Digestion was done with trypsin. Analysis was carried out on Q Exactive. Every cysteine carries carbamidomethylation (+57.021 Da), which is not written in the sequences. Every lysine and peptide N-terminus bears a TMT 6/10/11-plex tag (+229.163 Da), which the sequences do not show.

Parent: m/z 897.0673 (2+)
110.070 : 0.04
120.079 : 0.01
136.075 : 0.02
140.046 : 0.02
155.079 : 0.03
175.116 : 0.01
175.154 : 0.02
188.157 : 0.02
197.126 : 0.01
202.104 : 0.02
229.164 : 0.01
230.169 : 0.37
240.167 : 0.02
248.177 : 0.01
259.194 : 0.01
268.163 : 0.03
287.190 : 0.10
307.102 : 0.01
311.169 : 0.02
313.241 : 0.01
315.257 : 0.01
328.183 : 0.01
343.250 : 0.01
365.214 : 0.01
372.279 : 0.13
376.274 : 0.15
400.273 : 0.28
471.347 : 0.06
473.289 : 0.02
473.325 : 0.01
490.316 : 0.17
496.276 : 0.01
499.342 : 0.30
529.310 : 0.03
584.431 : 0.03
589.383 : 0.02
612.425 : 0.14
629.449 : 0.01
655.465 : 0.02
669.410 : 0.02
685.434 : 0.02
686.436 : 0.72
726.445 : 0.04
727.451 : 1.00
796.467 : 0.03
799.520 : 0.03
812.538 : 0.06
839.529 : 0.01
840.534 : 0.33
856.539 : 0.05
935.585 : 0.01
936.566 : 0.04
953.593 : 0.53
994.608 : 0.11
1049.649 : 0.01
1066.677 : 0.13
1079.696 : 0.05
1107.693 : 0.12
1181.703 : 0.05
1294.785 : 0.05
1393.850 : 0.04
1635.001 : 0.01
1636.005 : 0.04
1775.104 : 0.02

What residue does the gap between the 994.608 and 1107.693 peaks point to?
Here the gap is 113.085, a match for leucine or isoleucine (L/I) with its residue mass of 113.084.

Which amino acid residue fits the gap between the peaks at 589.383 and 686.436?
The difference is 97.053, which corresponds to proline (P), residue mass 97.053.

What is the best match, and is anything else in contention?
GIVIDIPGIPVNK (prob. 99%)

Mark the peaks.
| m/z | ion |
|---|---|
| 155.08 | int(PG) |
| 197.13 | int(PV) |
| 230.17 | tag ion |
| 259.19 | a1+ |
| 268.16 | int(IPG) |
| 287.19 | b1+ |
| 311.17 | int(PVN) |
| 328.18 | int(VID) |
| 365.21 | int(PGIP) |
| 372.28 | a2+ |
| 376.27 | y1+ |
| 400.27 | b2+ |
| 471.35 | a3+ |
| 473.29 | y2-NH3+ |
| 490.32 | y2+ |
| 499.34 | b3+ |
| 584.43 | a4+ |
| 589.38 | y3+ |
| 612.43 | b4+ |
| 669.41 | y4-NH3+ |
| 686.44 | y4+ |
| 727.45 | b5+ |
| 799.52 | y5+ |
| 812.54 | a6+ |
| 840.53 | b6+ |
| 856.54 | y6+ |
| 936.57 | y7-NH3+ |
| 953.59 | y7+ |
| 994.61 | b8+ |
| 1049.65 | y8-NH3+ |
| 1066.68 | y8+ |
| 1079.70 | a9+ |
| 1107.69 | b9+ |
| 1181.70 | y9+ |
| 1294.79 | y10+ |
| 1393.85 | y11+ |

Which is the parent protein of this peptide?
alpha-L-fucosidase (NEMVEDRAFT_v1g198796, A7RLD1), residues 429 to 441.

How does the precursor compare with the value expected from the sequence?
m/z calculated: 897.0687. Resulting error: -1.5 ppm.

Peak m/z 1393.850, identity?
The peak at m/z 1393.850 comes from y11+, that is, the last 11 residues (VIDIPGIPVNK), charge 1+.